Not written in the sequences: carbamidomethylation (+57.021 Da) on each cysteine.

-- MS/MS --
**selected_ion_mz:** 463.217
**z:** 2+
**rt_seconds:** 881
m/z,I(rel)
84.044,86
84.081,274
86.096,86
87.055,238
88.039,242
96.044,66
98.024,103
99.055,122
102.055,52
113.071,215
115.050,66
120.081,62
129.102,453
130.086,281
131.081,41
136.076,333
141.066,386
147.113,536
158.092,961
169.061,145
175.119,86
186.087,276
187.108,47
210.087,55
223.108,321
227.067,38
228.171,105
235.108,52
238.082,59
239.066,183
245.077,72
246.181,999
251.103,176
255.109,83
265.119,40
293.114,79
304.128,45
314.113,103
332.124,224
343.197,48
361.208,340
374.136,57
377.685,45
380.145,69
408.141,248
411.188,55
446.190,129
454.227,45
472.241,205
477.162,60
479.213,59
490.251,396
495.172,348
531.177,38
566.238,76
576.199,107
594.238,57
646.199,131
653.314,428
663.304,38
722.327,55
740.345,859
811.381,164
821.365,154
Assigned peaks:
| m/z | ion |
|---|---|
| 246.181 | y2 |
| 158.092 | a2 |
| 740.345 | y6 |
| 147.113 | y1 |
| 129.102 | y1-H2O |
| 653.314 | y5 |
| 490.251 | y4 |
| 495.172 | SYED internal |
| 361.208 | y3 |
| 136.076 | Y immonium |
| 223.108 | SY-CO internal |
| 130.086 | y1-NH3 |
| 186.087 | b2 |
| 84.081 | K-NH3 immonium |
| 408.141 | YED internal |
| 88.039 | D immonium |
| 87.055 | a1 |
| 472.241 | y4-H2O |
| 251.103 | SY internal |
| 811.381 | y7 |
| 169.061 | b2-NH3 |
| 228.171 | y2-H2O |
| 84.044 | E-H2O immonium |
| 255.109 | b3-H2O |
| 293.114 | YE internal |
| 245.077 | ED internal |
| 380.145 | SYE internal |
| 102.055 | E immonium |
| 343.197 | y3-H2O |
| 265.119 | YE-CO internal |
| 227.067 | ED-H2O internal |
Sequence: NASYEDVK - 99%
Modifications: none | Chemical formula: C39H60N10O16 | Intensity explained: 74% | Backbone bonds with an ion: 7 of 7 | Observed mass: 924.419 Da | Order not shown by the fragments: none

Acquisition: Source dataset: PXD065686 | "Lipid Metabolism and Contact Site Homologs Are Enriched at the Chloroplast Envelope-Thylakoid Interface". Sample: Lathyrus oleraceus. The sample: material: chloroplast membrane fraction; extract: sucrose gradient membrane fraction, in-gel tryptic digest. Protease: trypsin. Data acquired on Orbitrap Eclipse.